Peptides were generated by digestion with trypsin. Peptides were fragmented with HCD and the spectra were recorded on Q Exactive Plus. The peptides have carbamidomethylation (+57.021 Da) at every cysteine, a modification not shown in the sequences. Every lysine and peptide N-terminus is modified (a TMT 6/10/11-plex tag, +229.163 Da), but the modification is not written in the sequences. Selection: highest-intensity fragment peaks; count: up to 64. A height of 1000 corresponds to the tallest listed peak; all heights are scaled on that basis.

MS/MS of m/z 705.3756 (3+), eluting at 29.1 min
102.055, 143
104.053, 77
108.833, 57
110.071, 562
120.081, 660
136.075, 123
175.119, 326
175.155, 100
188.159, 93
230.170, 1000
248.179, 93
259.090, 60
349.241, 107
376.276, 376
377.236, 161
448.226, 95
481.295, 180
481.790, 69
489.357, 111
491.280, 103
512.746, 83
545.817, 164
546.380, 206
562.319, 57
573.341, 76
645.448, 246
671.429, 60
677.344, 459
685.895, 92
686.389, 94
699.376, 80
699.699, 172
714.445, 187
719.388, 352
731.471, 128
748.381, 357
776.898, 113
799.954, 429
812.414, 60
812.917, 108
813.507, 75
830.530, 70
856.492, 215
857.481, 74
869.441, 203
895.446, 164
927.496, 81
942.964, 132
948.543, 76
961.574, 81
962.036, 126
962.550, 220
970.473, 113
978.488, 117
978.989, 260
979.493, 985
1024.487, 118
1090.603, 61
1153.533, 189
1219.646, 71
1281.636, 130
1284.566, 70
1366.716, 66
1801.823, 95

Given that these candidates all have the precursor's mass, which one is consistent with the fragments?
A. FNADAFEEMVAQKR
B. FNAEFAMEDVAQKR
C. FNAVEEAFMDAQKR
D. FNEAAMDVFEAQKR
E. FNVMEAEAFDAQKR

The peptide is FNADAFEEMVAQKR (A).

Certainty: 99%
Explained peaks: {"102.055": "immonium E", "104.053": "immonium M", "120.081": "immonium F", "175.119": "y1", "230.170": "tag ion", "259.090": "int(EE)", "349.241": "a1", "377.236": "b1", "481.295": "y6++", "491.280": "b2", "545.817": "y7++", "562.319": "b3", "677.344": "b4", "699.376": "precursor-H2O+++", "699.699": "precursor-NH3+++", "714.445": "y4-NH3", "719.388": "y10++", "731.471": "y4", "748.381": "b5", "776.898": "y11++", "812.414": "y12++", "812.917": "y12++ isotope", "813.507": "y5-NH3", "830.530": "y5", "869.441": "y13++", "895.446": "b6", "961.574": "y6", "1024.487": "b7", "1090.603": "y7", "1153.533": "b8", "1219.646": "y8", "1284.566": "b9", "1366.716": "y9"}